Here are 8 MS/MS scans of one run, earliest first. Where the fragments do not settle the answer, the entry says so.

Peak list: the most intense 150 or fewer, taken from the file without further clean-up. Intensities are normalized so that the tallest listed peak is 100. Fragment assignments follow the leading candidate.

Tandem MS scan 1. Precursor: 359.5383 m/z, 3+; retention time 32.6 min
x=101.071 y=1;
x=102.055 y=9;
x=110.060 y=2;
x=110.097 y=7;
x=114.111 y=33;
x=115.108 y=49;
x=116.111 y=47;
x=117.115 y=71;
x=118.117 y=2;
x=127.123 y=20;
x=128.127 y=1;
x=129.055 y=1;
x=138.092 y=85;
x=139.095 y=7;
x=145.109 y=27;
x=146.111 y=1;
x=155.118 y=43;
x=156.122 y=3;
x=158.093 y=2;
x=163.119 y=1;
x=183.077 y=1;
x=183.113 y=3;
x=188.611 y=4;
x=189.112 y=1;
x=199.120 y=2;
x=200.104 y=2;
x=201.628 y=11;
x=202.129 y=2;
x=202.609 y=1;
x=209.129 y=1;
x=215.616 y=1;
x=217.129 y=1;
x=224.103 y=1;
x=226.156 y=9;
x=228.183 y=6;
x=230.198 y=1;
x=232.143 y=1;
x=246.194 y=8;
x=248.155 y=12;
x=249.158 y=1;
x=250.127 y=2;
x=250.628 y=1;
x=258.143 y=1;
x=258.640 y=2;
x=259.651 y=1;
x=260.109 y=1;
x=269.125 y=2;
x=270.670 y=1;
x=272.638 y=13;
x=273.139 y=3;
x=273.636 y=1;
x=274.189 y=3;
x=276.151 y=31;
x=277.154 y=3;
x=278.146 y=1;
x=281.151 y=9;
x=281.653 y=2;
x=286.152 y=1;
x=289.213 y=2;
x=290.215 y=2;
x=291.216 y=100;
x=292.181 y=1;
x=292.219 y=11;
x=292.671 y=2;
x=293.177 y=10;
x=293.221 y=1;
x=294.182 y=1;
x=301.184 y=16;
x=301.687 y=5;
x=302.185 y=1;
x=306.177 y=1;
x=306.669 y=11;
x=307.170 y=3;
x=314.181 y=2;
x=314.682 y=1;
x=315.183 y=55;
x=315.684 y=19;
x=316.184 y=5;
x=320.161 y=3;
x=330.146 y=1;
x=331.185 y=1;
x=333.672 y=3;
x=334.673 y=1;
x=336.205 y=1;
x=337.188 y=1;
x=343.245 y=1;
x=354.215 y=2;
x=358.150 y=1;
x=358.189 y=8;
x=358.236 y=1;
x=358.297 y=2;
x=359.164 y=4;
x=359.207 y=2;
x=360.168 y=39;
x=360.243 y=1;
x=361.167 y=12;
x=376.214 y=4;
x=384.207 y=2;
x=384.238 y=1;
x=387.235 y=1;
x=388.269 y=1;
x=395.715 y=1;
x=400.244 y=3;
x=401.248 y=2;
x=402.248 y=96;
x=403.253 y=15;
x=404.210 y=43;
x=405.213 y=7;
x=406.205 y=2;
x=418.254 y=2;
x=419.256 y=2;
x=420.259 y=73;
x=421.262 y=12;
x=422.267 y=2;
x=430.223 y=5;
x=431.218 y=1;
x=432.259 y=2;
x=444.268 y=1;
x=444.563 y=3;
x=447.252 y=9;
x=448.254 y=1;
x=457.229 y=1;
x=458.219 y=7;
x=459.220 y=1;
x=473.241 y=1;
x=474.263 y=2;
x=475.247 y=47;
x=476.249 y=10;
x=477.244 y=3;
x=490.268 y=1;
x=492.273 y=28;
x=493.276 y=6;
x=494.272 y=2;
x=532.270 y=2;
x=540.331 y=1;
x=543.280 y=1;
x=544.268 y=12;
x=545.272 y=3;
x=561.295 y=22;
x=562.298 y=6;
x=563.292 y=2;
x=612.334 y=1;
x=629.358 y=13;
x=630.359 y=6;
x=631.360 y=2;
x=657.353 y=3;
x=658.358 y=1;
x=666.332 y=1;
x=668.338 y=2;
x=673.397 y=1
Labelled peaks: none made
Sequence: no reliable match

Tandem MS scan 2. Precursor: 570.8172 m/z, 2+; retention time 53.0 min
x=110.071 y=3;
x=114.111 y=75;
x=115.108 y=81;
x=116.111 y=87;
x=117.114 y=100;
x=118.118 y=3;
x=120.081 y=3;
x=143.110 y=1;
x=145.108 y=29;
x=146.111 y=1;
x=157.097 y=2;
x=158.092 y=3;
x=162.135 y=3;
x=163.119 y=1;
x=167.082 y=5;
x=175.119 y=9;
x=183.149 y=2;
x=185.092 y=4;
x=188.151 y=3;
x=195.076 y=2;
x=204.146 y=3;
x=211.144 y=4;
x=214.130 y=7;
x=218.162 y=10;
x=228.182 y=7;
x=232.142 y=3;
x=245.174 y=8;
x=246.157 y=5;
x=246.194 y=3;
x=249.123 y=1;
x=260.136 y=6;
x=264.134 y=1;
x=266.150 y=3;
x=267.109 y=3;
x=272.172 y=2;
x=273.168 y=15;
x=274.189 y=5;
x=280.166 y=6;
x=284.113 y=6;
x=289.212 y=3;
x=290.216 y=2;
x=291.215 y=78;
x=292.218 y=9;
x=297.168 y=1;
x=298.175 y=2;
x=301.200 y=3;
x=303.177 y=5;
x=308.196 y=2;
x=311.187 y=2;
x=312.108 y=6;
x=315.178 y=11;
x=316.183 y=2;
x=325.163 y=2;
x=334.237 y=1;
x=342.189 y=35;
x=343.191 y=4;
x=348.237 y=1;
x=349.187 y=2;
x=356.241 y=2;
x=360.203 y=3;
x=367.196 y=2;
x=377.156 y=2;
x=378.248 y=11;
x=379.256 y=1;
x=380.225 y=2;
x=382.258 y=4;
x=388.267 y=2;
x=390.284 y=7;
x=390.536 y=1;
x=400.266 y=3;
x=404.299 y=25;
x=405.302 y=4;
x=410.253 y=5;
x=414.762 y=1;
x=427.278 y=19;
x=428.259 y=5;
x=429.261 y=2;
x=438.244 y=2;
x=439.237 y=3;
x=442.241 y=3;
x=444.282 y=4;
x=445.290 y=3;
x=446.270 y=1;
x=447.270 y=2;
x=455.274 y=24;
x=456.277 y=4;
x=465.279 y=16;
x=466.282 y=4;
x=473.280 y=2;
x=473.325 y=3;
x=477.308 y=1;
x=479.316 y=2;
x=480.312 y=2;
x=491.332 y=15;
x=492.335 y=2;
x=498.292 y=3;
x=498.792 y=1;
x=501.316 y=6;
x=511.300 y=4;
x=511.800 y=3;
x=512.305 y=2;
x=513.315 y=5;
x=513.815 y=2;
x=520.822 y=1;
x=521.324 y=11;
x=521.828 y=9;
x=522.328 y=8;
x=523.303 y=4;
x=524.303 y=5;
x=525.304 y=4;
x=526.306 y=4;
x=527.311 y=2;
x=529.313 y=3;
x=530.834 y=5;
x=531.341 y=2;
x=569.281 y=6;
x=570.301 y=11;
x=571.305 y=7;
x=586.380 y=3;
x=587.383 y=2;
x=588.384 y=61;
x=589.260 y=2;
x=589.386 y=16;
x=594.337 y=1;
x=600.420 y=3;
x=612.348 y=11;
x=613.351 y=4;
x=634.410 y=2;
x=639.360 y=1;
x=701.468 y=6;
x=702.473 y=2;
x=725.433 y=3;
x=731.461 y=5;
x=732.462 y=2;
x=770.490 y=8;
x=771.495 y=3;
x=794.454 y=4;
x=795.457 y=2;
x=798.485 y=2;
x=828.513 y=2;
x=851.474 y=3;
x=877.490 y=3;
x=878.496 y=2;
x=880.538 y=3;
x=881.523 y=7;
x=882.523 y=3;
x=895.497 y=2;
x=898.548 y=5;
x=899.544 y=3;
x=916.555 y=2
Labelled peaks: 291.215 y1, 404.299 y2, 491.332 y3, 588.384 y4, 701.468 y5, 273.168 b1, 274.189 y1-NH3, 473.325 y3-H2O, 770.490 y6-H3PO4, 342.189 b2-H3PO4, 455.274 b3-H3PO4, 639.360 b5-H3PO4, 245.174 a1, 157.097 int. PS-CO, 167.082 int. PS-H2O, 183.149 int. LP-CO, 185.092 int. PS, 211.144 int. LP, 280.166 int. LPS-H2O, 298.175 int. LPS, 145.108 intact tag, 114.111 reporter ion, 115.108 reporter ion, 116.111 reporter ion, 117.114 reporter ion, 118.118 reporter ion isotope, 146.111 intact tag isotope, 292.218 y1 isotope, 343.191 b2-H3PO4 isotope, 405.302 y2 isotope, 456.277 b3-H3PO4 isotope, 492.335 y3 isotope, 589.386 y4 isotope, 702.473 y5 isotope, 771.495 y6-H3PO4 isotope
Sequence: (+144.10)-QS(+79.97)LPSLK(+144.10)
How sure: 45%
Not ruled out: (+144.10)-S(+79.97)QIPLSK(+144.10) (45%)
The fragments do not clearly separate these candidates.

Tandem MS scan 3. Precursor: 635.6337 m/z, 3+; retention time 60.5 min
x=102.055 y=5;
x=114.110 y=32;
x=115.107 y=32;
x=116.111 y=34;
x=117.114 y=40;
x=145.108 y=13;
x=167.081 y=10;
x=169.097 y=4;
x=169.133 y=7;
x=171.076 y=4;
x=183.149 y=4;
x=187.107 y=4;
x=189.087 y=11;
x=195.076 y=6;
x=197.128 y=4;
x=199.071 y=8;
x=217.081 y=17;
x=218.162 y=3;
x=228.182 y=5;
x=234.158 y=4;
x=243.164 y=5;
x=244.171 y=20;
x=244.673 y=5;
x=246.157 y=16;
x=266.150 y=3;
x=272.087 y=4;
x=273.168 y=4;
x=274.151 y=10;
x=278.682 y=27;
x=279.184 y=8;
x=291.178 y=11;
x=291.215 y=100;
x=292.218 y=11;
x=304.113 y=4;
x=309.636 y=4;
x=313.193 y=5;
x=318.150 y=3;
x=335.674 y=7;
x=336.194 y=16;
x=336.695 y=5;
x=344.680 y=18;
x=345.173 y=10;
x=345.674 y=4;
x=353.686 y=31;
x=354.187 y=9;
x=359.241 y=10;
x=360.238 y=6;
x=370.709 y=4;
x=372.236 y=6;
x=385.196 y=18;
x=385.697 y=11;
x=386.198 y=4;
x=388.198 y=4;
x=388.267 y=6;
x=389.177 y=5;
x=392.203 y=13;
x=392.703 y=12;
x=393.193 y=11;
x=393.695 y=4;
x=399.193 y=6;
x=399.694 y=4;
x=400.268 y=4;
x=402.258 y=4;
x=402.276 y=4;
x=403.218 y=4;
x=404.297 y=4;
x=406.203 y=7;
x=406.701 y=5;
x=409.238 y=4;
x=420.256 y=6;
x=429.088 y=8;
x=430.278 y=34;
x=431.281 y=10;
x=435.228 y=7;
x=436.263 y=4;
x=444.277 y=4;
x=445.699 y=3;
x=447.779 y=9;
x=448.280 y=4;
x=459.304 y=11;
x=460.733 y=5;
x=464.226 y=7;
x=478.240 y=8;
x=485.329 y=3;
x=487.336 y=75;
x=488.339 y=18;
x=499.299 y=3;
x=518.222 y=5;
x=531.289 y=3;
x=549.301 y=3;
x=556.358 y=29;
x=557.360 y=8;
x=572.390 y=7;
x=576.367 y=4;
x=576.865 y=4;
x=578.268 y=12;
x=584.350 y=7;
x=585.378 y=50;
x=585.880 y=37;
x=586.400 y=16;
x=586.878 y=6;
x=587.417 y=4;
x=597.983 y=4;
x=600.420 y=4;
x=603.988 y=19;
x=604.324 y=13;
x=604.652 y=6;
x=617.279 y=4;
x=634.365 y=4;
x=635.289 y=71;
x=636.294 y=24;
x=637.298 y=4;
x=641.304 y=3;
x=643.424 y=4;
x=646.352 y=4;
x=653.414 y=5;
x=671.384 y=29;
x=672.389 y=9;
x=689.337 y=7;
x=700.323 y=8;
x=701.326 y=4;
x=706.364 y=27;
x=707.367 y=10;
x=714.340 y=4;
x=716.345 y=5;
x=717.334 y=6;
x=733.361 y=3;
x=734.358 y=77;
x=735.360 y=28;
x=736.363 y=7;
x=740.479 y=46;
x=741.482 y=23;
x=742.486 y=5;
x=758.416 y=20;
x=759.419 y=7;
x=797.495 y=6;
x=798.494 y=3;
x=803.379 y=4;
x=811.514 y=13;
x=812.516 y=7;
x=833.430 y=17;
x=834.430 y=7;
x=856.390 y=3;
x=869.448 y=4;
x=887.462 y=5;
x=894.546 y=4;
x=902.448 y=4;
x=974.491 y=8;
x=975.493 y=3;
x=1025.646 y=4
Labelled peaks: none made
Sequence: unidentified

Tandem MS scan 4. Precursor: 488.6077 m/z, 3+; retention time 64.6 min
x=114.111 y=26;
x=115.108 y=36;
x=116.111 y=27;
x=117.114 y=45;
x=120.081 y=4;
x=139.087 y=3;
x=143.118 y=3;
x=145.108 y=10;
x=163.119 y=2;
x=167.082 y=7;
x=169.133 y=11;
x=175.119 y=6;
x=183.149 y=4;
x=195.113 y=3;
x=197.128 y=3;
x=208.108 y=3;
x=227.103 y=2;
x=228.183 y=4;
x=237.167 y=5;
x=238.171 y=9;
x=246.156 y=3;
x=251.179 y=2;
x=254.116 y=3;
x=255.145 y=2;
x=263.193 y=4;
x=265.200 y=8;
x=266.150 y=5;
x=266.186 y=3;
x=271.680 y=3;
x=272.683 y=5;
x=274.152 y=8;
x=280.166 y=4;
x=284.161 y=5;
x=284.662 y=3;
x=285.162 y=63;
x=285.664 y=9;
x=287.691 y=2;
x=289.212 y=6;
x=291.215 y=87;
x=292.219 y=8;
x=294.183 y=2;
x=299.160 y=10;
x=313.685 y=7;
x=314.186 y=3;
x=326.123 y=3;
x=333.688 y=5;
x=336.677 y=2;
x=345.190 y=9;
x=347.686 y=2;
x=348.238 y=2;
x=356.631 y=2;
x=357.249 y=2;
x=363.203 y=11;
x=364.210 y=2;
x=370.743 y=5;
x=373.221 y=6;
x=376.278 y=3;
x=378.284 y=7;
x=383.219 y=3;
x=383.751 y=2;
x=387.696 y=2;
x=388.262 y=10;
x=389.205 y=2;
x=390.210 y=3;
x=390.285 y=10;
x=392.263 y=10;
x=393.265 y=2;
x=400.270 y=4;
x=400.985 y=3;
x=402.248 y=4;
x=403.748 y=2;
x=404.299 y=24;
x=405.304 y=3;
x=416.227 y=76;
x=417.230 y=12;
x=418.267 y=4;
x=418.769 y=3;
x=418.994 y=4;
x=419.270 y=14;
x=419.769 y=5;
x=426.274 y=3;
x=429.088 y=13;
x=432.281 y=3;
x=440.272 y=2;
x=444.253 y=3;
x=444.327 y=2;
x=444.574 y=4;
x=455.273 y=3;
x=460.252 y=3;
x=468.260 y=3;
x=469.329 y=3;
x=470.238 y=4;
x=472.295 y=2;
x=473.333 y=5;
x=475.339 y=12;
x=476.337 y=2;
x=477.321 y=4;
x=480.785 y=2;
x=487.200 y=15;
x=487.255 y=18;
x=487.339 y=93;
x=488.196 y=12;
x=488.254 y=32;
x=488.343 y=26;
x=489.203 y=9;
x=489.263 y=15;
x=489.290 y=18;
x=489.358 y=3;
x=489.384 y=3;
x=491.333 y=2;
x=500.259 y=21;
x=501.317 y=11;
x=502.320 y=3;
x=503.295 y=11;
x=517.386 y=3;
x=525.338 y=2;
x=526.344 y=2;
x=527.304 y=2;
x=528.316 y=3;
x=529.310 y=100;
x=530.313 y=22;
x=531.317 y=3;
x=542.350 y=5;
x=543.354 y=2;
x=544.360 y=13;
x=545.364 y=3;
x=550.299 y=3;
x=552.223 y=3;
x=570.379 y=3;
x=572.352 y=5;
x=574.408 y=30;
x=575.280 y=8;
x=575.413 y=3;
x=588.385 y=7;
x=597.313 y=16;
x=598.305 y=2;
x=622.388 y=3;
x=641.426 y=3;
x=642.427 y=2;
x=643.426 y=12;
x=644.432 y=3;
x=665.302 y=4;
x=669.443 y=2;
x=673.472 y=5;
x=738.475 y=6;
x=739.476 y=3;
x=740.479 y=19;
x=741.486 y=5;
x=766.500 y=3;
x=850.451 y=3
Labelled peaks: none made
Sequence: no reliable match

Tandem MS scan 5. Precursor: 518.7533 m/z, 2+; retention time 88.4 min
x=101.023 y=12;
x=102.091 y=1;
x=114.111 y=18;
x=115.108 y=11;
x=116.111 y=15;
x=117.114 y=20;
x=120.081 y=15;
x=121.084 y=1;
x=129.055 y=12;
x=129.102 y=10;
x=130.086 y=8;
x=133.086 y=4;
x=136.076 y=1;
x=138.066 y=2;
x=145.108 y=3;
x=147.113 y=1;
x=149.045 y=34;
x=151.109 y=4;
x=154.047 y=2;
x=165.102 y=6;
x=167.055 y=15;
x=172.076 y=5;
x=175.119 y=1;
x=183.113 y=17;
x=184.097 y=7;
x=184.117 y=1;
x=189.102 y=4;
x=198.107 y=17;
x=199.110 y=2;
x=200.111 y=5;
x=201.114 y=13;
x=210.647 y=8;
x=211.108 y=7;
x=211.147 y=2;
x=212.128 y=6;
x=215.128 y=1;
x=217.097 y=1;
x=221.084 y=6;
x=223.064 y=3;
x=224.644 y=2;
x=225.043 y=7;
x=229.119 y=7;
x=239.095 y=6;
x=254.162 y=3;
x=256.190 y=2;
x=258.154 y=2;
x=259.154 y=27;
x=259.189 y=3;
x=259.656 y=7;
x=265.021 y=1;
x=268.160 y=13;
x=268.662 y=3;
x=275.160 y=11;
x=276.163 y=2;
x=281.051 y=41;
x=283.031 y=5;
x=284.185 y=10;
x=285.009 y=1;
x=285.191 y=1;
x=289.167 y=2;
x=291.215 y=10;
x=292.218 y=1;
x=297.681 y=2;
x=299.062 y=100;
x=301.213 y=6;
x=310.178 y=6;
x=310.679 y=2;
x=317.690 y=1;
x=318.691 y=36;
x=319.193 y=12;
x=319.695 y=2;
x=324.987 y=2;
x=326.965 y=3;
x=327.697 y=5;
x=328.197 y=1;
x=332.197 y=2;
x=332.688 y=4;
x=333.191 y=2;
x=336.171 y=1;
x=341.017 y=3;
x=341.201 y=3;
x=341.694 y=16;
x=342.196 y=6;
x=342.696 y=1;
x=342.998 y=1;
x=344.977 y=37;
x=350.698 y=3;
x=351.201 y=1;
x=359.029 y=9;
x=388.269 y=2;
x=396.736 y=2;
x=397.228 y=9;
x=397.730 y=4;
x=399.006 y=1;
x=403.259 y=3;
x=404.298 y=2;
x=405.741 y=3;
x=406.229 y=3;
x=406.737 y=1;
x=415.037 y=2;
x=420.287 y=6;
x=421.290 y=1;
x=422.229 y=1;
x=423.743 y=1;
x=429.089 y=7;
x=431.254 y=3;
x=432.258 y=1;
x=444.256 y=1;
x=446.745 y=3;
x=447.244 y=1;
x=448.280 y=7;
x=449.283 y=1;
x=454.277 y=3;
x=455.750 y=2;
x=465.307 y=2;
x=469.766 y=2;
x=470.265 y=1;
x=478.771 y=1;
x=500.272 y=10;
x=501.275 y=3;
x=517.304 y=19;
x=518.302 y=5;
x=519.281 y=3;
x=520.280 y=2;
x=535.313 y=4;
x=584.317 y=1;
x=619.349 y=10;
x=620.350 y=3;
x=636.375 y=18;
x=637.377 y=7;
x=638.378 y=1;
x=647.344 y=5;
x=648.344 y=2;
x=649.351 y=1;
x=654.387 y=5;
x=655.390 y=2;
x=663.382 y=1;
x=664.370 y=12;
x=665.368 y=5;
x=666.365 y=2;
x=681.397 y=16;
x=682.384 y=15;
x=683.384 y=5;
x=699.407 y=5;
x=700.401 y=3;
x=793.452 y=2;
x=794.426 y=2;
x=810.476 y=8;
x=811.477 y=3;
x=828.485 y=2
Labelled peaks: none made
Sequence: no confident match

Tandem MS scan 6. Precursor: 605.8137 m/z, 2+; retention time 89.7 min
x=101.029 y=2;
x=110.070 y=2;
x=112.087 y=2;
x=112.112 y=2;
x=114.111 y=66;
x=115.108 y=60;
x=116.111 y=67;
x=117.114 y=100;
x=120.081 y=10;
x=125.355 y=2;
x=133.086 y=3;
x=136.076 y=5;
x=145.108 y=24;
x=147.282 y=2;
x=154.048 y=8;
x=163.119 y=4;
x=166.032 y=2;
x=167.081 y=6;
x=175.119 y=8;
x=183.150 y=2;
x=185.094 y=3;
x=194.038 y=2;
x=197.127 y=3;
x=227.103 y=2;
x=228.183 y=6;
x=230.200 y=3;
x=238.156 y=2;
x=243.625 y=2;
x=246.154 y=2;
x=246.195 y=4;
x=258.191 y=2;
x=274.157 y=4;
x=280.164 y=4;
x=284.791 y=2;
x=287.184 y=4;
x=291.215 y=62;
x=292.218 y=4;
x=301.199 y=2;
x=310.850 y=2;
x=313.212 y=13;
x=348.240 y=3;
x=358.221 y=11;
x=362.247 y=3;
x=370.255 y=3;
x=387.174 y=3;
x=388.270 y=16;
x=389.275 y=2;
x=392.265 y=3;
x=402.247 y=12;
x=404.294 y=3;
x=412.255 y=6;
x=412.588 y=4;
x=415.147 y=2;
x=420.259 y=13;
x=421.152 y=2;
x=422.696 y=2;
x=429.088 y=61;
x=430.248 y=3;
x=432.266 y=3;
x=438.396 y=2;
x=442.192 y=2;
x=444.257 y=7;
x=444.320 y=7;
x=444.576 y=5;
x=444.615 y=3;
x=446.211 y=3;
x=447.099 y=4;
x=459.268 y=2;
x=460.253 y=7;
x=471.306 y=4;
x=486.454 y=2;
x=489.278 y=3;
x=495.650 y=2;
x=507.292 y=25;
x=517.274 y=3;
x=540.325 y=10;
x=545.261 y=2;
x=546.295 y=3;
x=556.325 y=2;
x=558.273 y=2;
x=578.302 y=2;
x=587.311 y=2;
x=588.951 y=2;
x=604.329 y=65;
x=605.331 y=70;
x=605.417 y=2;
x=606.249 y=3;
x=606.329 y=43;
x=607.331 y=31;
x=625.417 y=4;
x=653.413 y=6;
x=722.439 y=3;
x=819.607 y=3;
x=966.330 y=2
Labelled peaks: none made
Sequence: none found

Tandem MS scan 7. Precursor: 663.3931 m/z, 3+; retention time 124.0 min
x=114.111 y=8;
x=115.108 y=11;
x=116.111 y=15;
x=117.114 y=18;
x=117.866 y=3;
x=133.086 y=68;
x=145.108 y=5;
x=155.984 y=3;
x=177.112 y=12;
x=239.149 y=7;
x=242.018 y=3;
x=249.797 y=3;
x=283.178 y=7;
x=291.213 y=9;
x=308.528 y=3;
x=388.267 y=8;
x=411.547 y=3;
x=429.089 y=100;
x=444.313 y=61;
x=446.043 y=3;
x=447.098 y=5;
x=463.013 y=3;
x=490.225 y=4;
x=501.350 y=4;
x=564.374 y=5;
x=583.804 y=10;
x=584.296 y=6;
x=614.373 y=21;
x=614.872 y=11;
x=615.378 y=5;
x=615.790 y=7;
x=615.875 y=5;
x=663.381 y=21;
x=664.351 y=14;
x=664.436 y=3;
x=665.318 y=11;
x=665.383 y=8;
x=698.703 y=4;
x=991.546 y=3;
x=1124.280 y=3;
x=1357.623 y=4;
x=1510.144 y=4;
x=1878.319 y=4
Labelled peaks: none made
Sequence: unknown

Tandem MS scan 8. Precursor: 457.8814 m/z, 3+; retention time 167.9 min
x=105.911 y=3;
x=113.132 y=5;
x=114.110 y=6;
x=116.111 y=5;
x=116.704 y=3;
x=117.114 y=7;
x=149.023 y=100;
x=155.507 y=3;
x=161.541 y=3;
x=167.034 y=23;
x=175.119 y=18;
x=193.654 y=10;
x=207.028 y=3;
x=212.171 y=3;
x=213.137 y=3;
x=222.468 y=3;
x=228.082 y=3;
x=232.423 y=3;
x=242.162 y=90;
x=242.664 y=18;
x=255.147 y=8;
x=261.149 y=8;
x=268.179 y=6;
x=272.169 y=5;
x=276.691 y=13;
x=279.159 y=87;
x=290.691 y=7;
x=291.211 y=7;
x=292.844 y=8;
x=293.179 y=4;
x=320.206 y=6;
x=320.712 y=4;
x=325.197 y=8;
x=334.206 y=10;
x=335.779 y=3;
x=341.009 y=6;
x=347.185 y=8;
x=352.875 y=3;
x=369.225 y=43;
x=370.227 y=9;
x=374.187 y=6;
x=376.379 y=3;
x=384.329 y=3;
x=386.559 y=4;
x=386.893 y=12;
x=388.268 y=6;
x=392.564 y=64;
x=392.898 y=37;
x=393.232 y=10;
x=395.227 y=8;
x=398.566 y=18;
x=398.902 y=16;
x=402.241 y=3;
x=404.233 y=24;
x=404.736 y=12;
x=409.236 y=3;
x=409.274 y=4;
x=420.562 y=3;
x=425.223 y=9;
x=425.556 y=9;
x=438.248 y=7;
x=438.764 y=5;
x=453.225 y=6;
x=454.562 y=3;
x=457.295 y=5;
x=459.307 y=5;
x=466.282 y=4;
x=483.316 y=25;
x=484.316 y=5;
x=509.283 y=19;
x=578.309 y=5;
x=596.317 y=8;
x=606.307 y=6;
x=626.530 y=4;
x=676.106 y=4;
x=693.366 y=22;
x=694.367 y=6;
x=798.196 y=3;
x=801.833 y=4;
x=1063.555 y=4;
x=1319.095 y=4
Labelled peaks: none made
Sequence: unassigned

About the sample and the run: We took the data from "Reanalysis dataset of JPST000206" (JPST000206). The biological material was derived from Homo sapiens. Quantitative phosphoproteomics comparing a metastatic clone of the colorectal cancer cell line HCT116 with its non-metastatic parent clone. IMAC phosphopeptide enrichment, iTRAQ labelling (metastatic 116/117, parent 114/115), SCX fractionation, reversed-phase LC-MS/MS on LTQ Orbitrap Velos with HCD or CID fragmentation. Sample details: strain: HCT116; material: cells; extract: IMAC phosphopeptide enrichment; itraq mix: metastatic clone (116, 117) and non-metastatic parent clone (114, 115). Digestion enzyme: trypsin. The data come from LTQ Orbitrap Velos.